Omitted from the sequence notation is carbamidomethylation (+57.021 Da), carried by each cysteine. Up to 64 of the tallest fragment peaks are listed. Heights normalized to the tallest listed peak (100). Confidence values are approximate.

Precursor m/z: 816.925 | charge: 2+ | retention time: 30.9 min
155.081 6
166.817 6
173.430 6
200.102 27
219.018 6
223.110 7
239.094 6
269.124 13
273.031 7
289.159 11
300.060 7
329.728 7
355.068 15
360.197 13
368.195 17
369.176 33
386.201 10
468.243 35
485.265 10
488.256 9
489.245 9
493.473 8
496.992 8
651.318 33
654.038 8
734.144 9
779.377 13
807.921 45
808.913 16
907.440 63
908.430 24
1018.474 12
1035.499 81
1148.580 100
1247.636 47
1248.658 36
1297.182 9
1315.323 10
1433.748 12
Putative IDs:
#1 QASVVIQQQYQANR (prob. 99%)
PTMs: none
Calculated mass: 1631.8380 Da
Matched intensity: 74%
From protein: Abnormal spindle-like microcephaly-associated protein (ASPM, Q8IZT6)
Position in protein: 2359-2372
Labelled peaks:
155.081 6 ?
166.817 6 ?
173.430 6 ?
200.102 27 b(2)
219.018 6 ?
223.110 7 ?
239.094 6 ?
269.124 13 b(3)-H2O
273.031 7 ?
289.159 11 y(2)
300.060 7 ?
329.728 7 ?
355.068 15 ?
360.197 13 y(3)
368.195 17 b(4)-H2O
369.176 33 b(4)-NH3
386.201 10 b(4)
468.243 35 b(5)-NH3
485.265 10 b(5)
488.256 9 y(4)
489.245 9 ?
493.473 8 ?
496.992 8 ?
651.318 33 y(5)
654.038 8 ?
734.144 9 ?
779.377 13 y(6)
807.921 45 precursor-H2O 2+
808.913 16 ?
907.440 63 y(7)
908.430 24 ?
1018.474 12 y(8)-NH3
1035.499 81 y(8)
1148.580 100 y(9)
1247.636 47 y(10)
1248.658 36 ?
1297.182 9 ?
1315.323 10 ?
1433.748 12 y(12)

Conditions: The sample derives from Homo sapiens. Cleavage enzyme: trypsin. The spectra were recorded with HCD fragmentation.